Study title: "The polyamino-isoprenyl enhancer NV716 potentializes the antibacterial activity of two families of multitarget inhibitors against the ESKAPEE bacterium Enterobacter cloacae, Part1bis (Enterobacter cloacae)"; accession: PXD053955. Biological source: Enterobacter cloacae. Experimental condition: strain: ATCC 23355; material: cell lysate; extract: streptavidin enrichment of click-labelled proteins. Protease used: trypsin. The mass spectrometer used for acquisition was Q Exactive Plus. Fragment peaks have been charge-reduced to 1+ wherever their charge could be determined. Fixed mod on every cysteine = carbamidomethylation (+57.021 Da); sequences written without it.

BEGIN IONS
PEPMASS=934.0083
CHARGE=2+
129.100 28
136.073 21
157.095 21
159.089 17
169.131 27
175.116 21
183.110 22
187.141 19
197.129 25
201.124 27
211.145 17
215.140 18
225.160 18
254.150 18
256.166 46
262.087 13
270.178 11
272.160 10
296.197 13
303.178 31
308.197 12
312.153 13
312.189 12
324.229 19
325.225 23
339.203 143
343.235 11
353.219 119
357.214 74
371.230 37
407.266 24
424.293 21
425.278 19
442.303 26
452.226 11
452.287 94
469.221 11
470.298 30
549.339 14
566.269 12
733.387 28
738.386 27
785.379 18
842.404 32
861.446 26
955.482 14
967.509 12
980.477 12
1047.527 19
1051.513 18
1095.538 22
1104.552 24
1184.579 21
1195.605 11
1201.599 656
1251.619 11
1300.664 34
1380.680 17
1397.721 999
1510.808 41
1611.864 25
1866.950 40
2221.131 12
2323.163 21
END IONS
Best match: GVVTLPVPGWQSTLEQR, 0.99
Chemical formula: C84H135N23O25
Calculated mass: 1865.9999 Da
Precursor mass error: +1.1 ppm
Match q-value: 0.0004
Protein: Gfo/Idh/MocA family oxidoreductase (HWQ14_18960, A0A7H8ULP6)
Protein positions: 248-264
Neutral mass: 1866.002 Da
Ion assignments: 129.10 = a2, 157.10 = b2, 159.09 = immonium W, 169.13 = internal PV-CO, 175.12 = y1, 183.11 = internal VT-H2O, 187.14 = internal TL-CO, 197.13 = internal PV, 201.12 = internal VT, 211.15 = internal LP, 215.14 = internal TL, 254.15 = internal VPG, 256.17 = b3, 303.18 = y2, 312.19 = internal TLP, 339.20 = b4-H2O, 357.21 = b4, 407.27 = internal LPVP, 442.30 = a5, 452.29 = b5-H2O, 469.22 = internal PGWQ, 470.30 = b5, 549.34 = b6-H2O, 733.39 = y6, 861.45 = y7, 1047.53 = y8, 1104.55 = y9, 1184.58 = y10-NH3, 1201.60 = y10, 1300.66 = y11, 1380.68 = y12-NH3, 1397.72 = y12, 1510.81 = y13, 1611.86 = y14